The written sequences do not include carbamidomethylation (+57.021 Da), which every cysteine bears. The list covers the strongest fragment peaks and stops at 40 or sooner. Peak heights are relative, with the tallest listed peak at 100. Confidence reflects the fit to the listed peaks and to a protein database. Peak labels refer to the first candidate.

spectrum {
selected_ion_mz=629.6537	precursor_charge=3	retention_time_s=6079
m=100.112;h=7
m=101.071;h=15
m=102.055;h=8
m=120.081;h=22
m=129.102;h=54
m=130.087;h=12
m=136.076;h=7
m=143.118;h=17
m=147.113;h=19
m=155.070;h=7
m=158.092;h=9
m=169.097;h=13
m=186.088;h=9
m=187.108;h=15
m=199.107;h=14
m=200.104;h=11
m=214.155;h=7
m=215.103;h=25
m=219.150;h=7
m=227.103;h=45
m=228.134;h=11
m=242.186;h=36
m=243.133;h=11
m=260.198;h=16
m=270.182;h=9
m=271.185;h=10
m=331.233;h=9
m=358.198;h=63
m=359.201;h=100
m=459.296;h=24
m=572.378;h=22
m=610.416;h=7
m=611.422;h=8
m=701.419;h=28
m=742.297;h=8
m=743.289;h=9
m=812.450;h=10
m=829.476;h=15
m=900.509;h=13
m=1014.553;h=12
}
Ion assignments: imm. Q at 101.071 | imm. E at 102.055 | y1-H2O at 129.102 | y1-NH3 at 130.087 | y1 at 147.113 | a2 at 187.108 | int(GAA) at 200.104 | b2 at 215.103 | y2-H2O at 242.186 | y2 at 260.198 | y3 at 331.233 | y5 at 459.296 | y6 at 572.378 | y7 at 701.419 | b8-H2O at 742.297 | b8-NH3 at 743.289 | y8-NH3 at 812.450 | y8 at 829.476 | y9 at 900.509 | y10 at 1014.553
Plausible peptides: {"VDTDGNGTINAQELGAALK": "99%"}
Elemental formula: C78H131N23O31 | Error: +0.6 ppm | Explained intensity: 49% | Taxon: Homo sapiens | Residues the ladder does not order: V1-D2, T3-I9, G15-A16

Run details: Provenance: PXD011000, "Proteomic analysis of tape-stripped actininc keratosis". Derived from Homo sapiens. The sample: material: skin stratum corneum (tape strip); clinical group: normal skin. The protein sample was treated with trypsin for digestion. Note that the data were acquired on Q Exactive with HCD fragmentation.